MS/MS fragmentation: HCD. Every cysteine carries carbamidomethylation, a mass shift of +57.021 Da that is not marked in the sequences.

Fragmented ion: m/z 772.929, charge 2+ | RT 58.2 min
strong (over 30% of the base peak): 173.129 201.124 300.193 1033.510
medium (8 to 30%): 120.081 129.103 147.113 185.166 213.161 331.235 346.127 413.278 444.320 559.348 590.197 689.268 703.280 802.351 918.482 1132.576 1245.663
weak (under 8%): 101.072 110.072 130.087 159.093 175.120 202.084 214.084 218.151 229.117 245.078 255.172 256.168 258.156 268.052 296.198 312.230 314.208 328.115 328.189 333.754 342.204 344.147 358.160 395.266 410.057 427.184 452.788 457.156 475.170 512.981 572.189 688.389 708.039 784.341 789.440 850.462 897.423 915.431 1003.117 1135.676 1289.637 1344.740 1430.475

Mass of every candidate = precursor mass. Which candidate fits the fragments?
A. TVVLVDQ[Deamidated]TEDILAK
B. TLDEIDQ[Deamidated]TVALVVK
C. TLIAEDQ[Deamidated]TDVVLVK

The answer is A, TVVLVDQ[Deamidated]TEDILAK.

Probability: 99%
Ions assigned: 129.103 (y(1)-H2O+); 130.087 (y(1)-NH3+); 147.113 (y(1)+); 173.129 (a(2)+); 185.166 (int(VL-CO)); 201.124 (b(2)+); 213.161 (int(VL)); 218.151 (y(2)+); 229.117 (int(DI)); 245.078 (int(DQ[Deamidated])); 300.193 (b(3)+); 312.230 (int(VVL)); 314.208 (y(3)-NH3+); 328.115 (int(DQ[Deamidated]T-H2O)); 328.189 (int(LVD)); 331.235 (y(3)+); 342.204 (int(DIL)); 344.147 (int(VDQ[Deamidated])); 346.127 (int(DQ[Deamidated]T)); 358.160 (int(EDI)); 395.266 (b(4)-H2O+); 413.278 (b(4)+); 444.320 (y(4)+); 475.170 (int(DQ[Deamidated]TE)); 559.348 (y(5)+); 688.389 (y(6)+); 789.440 (y(7)+); 918.482 (y(8)+); 1033.510 (y(9)+); 1132.576 (y(10)+); 1245.663 (y(11)+); 1344.740 (y(12)+)